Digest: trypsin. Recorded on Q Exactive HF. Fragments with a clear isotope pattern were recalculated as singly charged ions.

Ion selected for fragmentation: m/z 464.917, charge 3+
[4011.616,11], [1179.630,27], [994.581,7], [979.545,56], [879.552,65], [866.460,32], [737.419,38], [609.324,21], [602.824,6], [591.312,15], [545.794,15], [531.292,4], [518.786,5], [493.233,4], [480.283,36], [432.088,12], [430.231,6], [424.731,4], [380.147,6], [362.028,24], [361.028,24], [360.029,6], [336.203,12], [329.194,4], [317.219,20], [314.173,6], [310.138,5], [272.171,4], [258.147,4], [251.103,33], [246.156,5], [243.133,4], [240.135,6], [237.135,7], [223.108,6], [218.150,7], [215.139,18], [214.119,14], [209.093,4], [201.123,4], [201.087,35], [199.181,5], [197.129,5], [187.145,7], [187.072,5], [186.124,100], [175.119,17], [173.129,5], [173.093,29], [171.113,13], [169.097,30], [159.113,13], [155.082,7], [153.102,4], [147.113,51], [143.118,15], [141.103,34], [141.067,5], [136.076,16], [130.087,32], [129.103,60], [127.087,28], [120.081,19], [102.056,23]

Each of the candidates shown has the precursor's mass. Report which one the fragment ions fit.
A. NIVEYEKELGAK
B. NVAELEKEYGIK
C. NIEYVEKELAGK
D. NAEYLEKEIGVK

The answer is B, NVAELEKEYGIK. Matched b and y ions stand at 2 for A, 10 for B, 2 for C and 1 for D.

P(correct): 0.99
Fragment assignments:
mz,ion
102.056,Imm-E
129.103,y1-H2O
130.087,y1-NH3
136.076,Imm-Y
143.118,internal VA-CO
147.113,y1
159.113,y3++
171.113,internal VA
173.093,internal AE-CO
186.124,a2
201.087,internal AE
214.119,b2
215.139,internal EL-CO
240.135,internal EK-H2O
243.133,internal EL
258.147,internal EK
314.173,internal AEL
317.219,y3
424.731,y7-H2O++
480.283,y4
545.794,y9-H2O++
591.312,y5-H2O
609.324,y5
737.419,y6
866.460,y7
979.545,y8
1179.630,y10